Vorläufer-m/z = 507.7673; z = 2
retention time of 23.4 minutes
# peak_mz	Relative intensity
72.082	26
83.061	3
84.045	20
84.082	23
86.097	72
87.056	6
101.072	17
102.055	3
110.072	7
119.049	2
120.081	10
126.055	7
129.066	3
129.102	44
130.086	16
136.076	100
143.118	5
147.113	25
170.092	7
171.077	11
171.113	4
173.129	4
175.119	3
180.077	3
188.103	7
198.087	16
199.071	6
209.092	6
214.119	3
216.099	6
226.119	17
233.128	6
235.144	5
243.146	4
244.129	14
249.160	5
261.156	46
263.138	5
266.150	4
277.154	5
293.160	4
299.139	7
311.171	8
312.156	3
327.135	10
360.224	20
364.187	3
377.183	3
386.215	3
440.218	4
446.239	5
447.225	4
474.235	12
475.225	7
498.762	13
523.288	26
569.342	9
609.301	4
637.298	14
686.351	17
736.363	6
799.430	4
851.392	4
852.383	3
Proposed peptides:
#1 QSLYYVNK (0.99)
Modifications: none | Theoretical neutral mass: 1013.5182 Da | Mass error: +1.8 ppm | Share of listed intensity explained: 81% | Bond coverage: 6 of 7
Peak annotations: 72.082 Imm-V, 84.045 Imm-Q-NH3, 84.082 Imm-K-NH3, 86.097 Imm-L/I, 87.056 Imm-N, 101.072 a(1), 129.102 y(1)-H2O, 130.086 y(1)-NH3, 136.076 Imm-Y, 147.113 y(1), 188.103 a(2), 198.087 b(2)-H2O, 199.071 b(2)-NH3, 214.119 internal-VN, 216.099 b(2), 235.144 internal-YV-CO, 243.146 y(2)-H2O, 244.129 y(2)-NH3, 249.160 internal-LY-CO, 261.156 y(2), 263.138 internal-YV, 277.154 internal-LY, 299.139 internal-YY-CO, 311.171 b(3)-H2O, 312.156 b(3)-NH3, 327.135 internal-YY, 360.224 y(3), 364.187 internal-SLY, 377.183 internal-YVN, 440.218 internal-LYY, 474.235 b(4)-H2O, 498.762 prec-H2O 2+, 523.288 y(4), 637.298 b(5)-H2O, 686.351 y(5), 736.363 b(6)-H2O, 799.430 y(6), 851.392 b(7)-NH3

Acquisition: Peptides were produced with trypsin as the protease. Fragmented using HCD.